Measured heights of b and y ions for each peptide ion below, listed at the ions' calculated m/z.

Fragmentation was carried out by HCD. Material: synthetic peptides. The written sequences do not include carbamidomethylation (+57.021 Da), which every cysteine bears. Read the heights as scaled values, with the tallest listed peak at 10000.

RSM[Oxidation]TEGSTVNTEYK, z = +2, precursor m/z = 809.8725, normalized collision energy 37
147.113 : 6440 "y(1)"
310.176 : 10000 "y(2)"
540.266 : 1648 "y(4)"
654.309 : 1472 "y(5)"
678.288 : 1497 "b(6)"
765.320 : 875 "b(7)"
866.367 : 3979 "b(8)"
965.436 : 3398 "b(9)"
1079.479 : 1382 "b(10)"
1309.569 : 1670 "b(12)"

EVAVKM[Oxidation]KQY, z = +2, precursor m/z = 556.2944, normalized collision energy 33
182.081 : 10000 "y(1)"
229.118 : 5117 "b(2)"
300.155 : 3440 "b(3)"
442.239 : 5288 "y(7)^2"
713.365 : 5615 "y(5)"
812.433 : 2966 "y(6)"
883.471 : 6421 "y(7)"

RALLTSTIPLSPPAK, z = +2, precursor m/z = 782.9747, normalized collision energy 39
147.113 : 2871 "y(1)"
218.150 : 1248 "y(2)"
315.203 : 6431 "y(3)"
341.230 : 151 "b(3)"
412.255 : 10000 "y(4)"
454.314 : 455 "b(4)"
477.293 : 190 "b(9)^2"
499.287 : 1050 "y(5)"
555.361 : 212 "b(5)"
642.393 : 325 "b(6)"
709.424 : 812 "y(7)"
743.441 : 2922 "b(7)"
856.525 : 4309 "b(8)"
953.578 : 306 "b(9)"
1066.662 : 796 "b(10)"
1153.694 : 2306 "b(11)"

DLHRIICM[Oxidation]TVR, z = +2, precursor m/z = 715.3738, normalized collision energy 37
175.119 : 10000 "y(1)"
274.187 : 1272 "y(2)"
366.177 : 2212 "b(3)"
374.727 : 336 "b(6)^2"
375.235 : 828 "y(3)"
454.738 : 1161 "y(7)^2"
454.742 : 1161 "b(7)^2"
522.270 : 1737 "y(4)"
522.278 : 1737 "b(4)"
528.260 : 323 "b(8)^2"
532.789 : 306 "y(8)^2"
635.362 : 896 "b(5)"
657.860 : 1013 "y(10)^2"
682.301 : 247 "y(5)"
748.446 : 1556 "b(6)"
795.385 : 449 "y(6)"
908.469 : 1032 "y(7)"
908.477 : 1032 "b(7)"
1064.570 : 516 "y(8)"

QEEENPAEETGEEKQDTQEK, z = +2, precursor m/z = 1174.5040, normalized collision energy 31
147.113 : 961 "y(1)"
258.108 : 3188 "b(2)"
276.155 : 2888 "y(2)"
387.151 : 1514 "b(3)"
404.214 : 1016 "y(3)"
505.262 : 6807 "y(4)"
516.194 : 3113 "b(4)"
620.289 : 3203 "y(5)"
630.237 : 3313 "b(5)"
748.347 : 3462 "y(6)"
775.844 : 2067 "y(13)^2"
811.363 : 1085 "y(14)^2"
859.889 : 10000 "y(15)^2"
876.442 : 4182 "y(7)"
916.911 : 4031 "y(16)^2"
927.369 : 1649 "b(8)"
981.432 : 2673 "y(17)^2"
1005.485 : 3682 "y(8)"
1036.930 : 1565 "b(18)^2"
1045.953 : 2803 "y(18)^2"
1134.527 : 1415 "y(9)"
1157.459 : 6099 "b(10)"
1191.549 : 5776 "y(10)"
1292.596 : 8369 "y(11)"
1421.639 : 5425 "y(12)"
1550.682 : 4727 "y(13)"
1621.719 : 1421 "y(14)"
1718.771 : 9741 "y(15)"
1832.814 : 2200 "y(16)"
1843.746 : 1031 "b(16)"

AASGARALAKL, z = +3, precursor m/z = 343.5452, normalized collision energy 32
132.102 : 7935 "y(1)"
143.081 : 10000 "b(2)"
260.197 : 8662 "y(2)"
331.234 : 1312 "y(3)"
400.261 : 1378 "y(8)^2"
443.777 : 2671 "y(9)^2"
479.296 : 1470 "y(10)^2"
698.394 : 7905 "b(8)"
799.515 : 1365 "y(8)"
886.547 : 1793 "y(9)"

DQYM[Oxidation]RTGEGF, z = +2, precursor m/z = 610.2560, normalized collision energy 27
166.086 : 2712 "y(1)"
223.108 : 4314 "y(2)"
244.093 : 6582 "b(2)"
352.150 : 237 "y(3)"
406.174 : 320 "b(6)^2"
407.156 : 948 "b(3)"
409.172 : 314 "y(4)"
434.685 : 176 "b(7)^2"
488.713 : 1532 "y(8)^2"
499.206 : 755 "b(8)^2"
527.717 : 709 "b(9)^2"
552.743 : 302 "y(9)^2"
554.192 : 217 "b(4)"
666.321 : 2834 "y(6)"
710.293 : 944 "b(5)"
811.340 : 1614 "b(6)"
813.356 : 3918 "y(7)"
868.362 : 1053 "b(7)"
976.419 : 10000 "y(8)"
997.404 : 3733 "b(8)"
1054.426 : 1421 "b(9)"

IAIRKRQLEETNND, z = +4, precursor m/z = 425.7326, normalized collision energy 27
134.045 : 5562 "y(1)"
185.128 : 1212 "b(2)"
248.088 : 789 "y(2)"
369.758 : 188 "b(6)^2"
370.237 : 1250 "b(9)^3"
413.251 : 4651 "b(10)^3"
433.788 : 560 "b(7)^2"
446.933 : 3315 "b(11)^3"
484.948 : 2345 "b(12)^3"
490.330 : 975 "b(8)^2"
505.934 : 450 "y(12)^3"
522.962 : 500 "b(13)^3"
554.851 : 5283 "b(9)^2"
619.372 : 10000 "b(10)^2"
669.896 : 3718 "b(11)^2"
726.918 : 8770 "b(12)^2"

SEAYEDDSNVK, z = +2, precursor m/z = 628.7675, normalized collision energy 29
147.113 : 525 "y(1)"
217.082 : 10000 "b(2)"
246.181 : 259 "y(2)"
288.119 : 6030 "b(3)"
360.224 : 245 "y(3)"
447.256 : 958 "y(4)"
451.182 : 555 "b(4)"
485.212 : 975 "y(8)^2"
520.730 : 498 "y(9)^2"
562.283 : 1021 "y(5)"
580.225 : 159 "b(5)"
677.310 : 3484 "y(6)"
806.353 : 6748 "y(7)"
969.416 : 5249 "y(8)"
1040.453 : 6895 "y(9)"

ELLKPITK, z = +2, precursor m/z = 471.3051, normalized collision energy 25
147.113 : 5288 "y(1)"
243.134 : 5190 "b(2)"
248.160 : 2649 "y(2)"
350.242 : 2466 "y(6)^2"
356.218 : 733 "b(3)"
406.784 : 3943 "y(7)^2"
458.297 : 8164 "y(4)"
586.392 : 4729 "y(5)"
694.450 : 919 "b(6)"
699.476 : 10000 "y(6)"
795.497 : 1481 "b(7)"

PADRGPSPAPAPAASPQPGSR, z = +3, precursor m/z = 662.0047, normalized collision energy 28
169.097 : 1537 "b(2)"
175.119 : 53 "y(1)"
208.616 : 54 "y(4)^2"
262.151 : 33 "y(2)"
284.124 : 93 "b(3)"
319.172 : 51 "y(3)"
321.172 : 638 "y(6)^2"
341.169 : 266 "b(7)^2"
364.688 : 238 "y(7)^2"
389.696 : 559 "b(8)^2"
400.206 : 34 "y(8)^2"
416.225 : 1105 "y(4)"
425.214 : 2961 "b(9)^2"
440.225 : 82 "b(4)"
473.741 : 3086 "b(10)^2"
484.251 : 10000 "y(10)^2"
497.247 : 52 "b(5)"
509.259 : 5083 "b(11)^2"
519.770 : 258 "y(11)^2"
544.284 : 180 "y(5)"
557.786 : 733 "b(12)^2"
568.296 : 1858 "y(12)^2"
593.304 : 1157 "b(13)^2"
594.299 : 198 "b(6)"
603.815 : 31 "y(13)^2"
628.823 : 900 "b(14)^2"
641.337 : 3215 "y(6)"
652.341 : 175 "y(14)^2"
672.339 : 676 "b(15)^2"
681.331 : 662 "b(7)"
728.369 : 1724 "y(7)"
778.384 : 76 "b(8)"
784.894 : 97 "b(17)^2"
799.406 : 1727 "y(8)"
849.421 : 3831 "b(9)"
850.945 : 33 "y(18)^2"
870.443 : 887 "y(9)"
908.458 : 100 "y(19)^2"
943.977 : 59 "y(20)^2"
967.496 : 4121 "y(10)"
1017.511 : 3113 "b(11)"
1038.533 : 471 "y(11)"
1135.585 : 607 "y(12)"
1185.601 : 54 "b(13)"
1206.623 : 59 "y(13)"
1256.638 : 81 "b(14)"
1343.670 : 117 "b(15)"